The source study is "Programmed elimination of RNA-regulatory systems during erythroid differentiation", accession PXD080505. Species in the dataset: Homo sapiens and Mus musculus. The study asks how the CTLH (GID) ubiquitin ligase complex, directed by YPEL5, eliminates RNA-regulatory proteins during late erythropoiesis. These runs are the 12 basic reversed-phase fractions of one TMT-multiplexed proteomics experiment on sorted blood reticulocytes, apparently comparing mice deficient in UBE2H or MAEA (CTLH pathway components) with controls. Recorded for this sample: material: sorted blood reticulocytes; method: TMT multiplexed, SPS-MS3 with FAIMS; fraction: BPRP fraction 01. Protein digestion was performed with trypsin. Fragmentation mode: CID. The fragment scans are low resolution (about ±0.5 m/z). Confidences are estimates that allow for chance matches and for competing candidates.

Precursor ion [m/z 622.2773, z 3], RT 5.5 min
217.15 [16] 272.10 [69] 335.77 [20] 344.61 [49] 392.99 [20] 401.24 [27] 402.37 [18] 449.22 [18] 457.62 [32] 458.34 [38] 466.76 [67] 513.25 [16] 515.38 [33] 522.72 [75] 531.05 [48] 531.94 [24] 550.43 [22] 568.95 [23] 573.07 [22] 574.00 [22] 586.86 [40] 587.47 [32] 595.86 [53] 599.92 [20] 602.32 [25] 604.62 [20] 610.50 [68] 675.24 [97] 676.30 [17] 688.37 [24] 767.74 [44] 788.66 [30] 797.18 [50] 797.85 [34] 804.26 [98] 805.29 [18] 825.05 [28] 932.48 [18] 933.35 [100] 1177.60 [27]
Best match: DTNK[+229.1629]DEEEC[+57.0215]NEPR (99%)
Molecular formula: C70[13C]4H118N21[15N]O32S
Theoretical neutral mass: 1863.8108 Da
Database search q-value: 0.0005
Taxon: Mus musculus
Fragment annotation: 217.15: b2, 272.10: y2, 344.61: b4^2+, 401.24: y3, 466.76: b6^2+, 515.38: y4, 550.43: y11^3+, 586.86: b8-18^2+, 595.86: b8^2+, 675.24: y5, 676.30: y5 isotope, 688.37: b4, 767.74: y10^2+, 797.18: b11^2+, 804.26: y6, 805.29: y6 isotope, 825.05: y11^2+, 932.48: b6, 933.35: y7